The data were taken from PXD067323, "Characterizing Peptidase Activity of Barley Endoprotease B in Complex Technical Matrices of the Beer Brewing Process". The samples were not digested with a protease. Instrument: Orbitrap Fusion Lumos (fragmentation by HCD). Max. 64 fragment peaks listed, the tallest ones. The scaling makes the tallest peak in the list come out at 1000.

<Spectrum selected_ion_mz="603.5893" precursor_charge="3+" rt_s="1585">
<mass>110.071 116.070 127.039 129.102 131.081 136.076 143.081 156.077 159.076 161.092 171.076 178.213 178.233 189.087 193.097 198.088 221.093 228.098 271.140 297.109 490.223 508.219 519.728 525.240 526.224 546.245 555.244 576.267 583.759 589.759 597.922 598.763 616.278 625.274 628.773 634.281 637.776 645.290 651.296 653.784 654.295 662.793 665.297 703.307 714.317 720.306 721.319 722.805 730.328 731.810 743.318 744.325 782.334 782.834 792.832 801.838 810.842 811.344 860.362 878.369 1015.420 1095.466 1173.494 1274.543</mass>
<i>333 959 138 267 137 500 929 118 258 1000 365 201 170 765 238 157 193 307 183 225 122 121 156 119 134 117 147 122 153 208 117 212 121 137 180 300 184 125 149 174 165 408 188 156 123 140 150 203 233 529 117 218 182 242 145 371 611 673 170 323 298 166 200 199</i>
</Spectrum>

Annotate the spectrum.
110.07 (immonium H); 131.08 (int(TG-CO)); 136.08 (immonium Y); 159.08 (int(TG)); 161.09 (a2); 171.08 (b2-H2O); 189.09 (b2); 193.10 (int(GY-CO)); 221.09 (int(GY)); 228.10 (b3-H2O); 297.11 (y2); 508.22 (y10(2+)); 526.22 (y5); 597.92 (parent-NH3(3+)); 628.77 (y13-H2O(2+)); 637.78 (y13(2+)); 703.31 (y14(2+)); 720.31 (y7); 722.81 (y15-H2O(2+)); 731.81 (y15(2+)); 782.33 (y16(2+)); 782.83 (y16(2+) iso1); 801.84 (y17-H2O(2+)); 810.84 (y17(2+)); 811.34 (y17(2+) iso1); 860.36 (y9-H2O); 878.37 (y9); 1015.42 (y10); 1173.49 (y12); 1274.54 (y13)

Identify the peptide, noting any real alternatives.
STGTGMTGTHGTGHTAGYD
Estimated confidence: 99%

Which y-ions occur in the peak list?
y2, y5, y7, y9, y10, y12, y13, y14, y15, y16 and y17.

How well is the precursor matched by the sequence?
The calculated m/z is 603.5883, so the error is +1.6 ppm.

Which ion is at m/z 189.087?
Peak m/z 189.087 -> b2: the first 2 residues (ST), charge 1+.